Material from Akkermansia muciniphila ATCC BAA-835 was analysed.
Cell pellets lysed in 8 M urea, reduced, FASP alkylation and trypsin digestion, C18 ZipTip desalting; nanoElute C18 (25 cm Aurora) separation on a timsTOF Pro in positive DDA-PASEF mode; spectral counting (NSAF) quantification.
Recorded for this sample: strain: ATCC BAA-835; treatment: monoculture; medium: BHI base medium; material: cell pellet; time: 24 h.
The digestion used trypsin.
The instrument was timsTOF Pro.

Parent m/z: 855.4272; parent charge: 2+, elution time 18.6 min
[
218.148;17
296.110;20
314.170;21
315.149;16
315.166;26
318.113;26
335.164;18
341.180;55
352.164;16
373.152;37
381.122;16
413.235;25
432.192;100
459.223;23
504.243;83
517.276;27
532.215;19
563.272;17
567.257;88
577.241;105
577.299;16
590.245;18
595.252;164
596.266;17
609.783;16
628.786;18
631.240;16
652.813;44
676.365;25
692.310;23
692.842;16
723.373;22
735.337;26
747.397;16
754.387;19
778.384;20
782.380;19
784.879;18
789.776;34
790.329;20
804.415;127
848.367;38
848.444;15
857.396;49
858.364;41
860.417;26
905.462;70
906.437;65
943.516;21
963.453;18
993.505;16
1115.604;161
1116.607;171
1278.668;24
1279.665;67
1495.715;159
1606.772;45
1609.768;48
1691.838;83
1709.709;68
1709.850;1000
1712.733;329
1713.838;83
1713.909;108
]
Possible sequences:
* TLGC(+57.02)YPLTGAIESTAR 0.99
Mods: carbamidomethylation on C4
Monoisotopic mass: 1708.8454 Da
Precursor error: -3.3 ppm
Backbone bonds with an ion: 9 of 15
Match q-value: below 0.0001
Source protein: Sulfate adenylyltransferase subunit 2 (cysD, B2URN8)
Position in protein: 249-264
Protein's organism: Akkermansia muciniphila
Residues the ladder does not order: T1-L2, G3-C4, E12-R16
Peak assignments: 1709.85 is parent | 1116.61 is y11 13C | 595.25 is b5 | 1115.60 is y11 | 1495.72 is y14 | 804.42 is y8 | 577.24 is b5-H2O | 432.19 is b4 | 567.26 is a5 | 905.46 is y9 | 906.44 is b8 | 676.37 is y6 | 1278.67 is y12 | 692.31 is b6 | 314.17 is int. AIE | 963.45 is b9 | 563.27 is y5 | 381.12 is int. GC(+57.02)Y | 747.40 is y7